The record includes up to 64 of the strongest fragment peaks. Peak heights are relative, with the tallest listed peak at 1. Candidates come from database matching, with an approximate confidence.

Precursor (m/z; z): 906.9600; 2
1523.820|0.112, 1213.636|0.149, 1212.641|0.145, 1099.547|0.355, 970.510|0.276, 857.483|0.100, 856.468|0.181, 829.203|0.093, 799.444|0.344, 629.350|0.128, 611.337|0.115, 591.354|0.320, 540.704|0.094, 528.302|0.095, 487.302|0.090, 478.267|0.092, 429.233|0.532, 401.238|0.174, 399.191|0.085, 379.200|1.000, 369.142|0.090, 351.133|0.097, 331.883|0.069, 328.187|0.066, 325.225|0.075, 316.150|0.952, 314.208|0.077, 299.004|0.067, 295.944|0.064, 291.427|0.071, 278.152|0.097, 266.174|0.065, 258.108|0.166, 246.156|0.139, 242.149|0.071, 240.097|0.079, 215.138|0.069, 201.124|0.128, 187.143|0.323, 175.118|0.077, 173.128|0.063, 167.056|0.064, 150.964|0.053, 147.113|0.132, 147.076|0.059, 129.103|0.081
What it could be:
1) TLQ[+0.9840]EQLENGPNTQLAR [uncertain]
2) TLQEQ[+0.9840]LENGPNTQLAR [outside chance]
3) TLQEQLENGPNTQLAR via the M+1 peak [outside chance]
From protein: Ribosome-binding protein 1 (RRBP1, Q9P2E9)
Protein positions: 782-797
Neutral mass: 1811.905 Da
Fragment matches (best match): y1 = 175.118, a2 = 187.143, b2 = 215.138, y2 = 246.156, y4 = 487.302, y7 = 799.444, y8 = 856.468, y9 = 970.510, y10 = 1099.547, y11 = 1212.641, y11 13C = 1213.636

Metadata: Derived from Homo sapiens. Experimental condition: material: eutopic endometrial stromal cells; method: SILAC spike-in standard, Q Exactive LC-MS/MS. Cleaved with trypsin. The fragments were produced by HCD.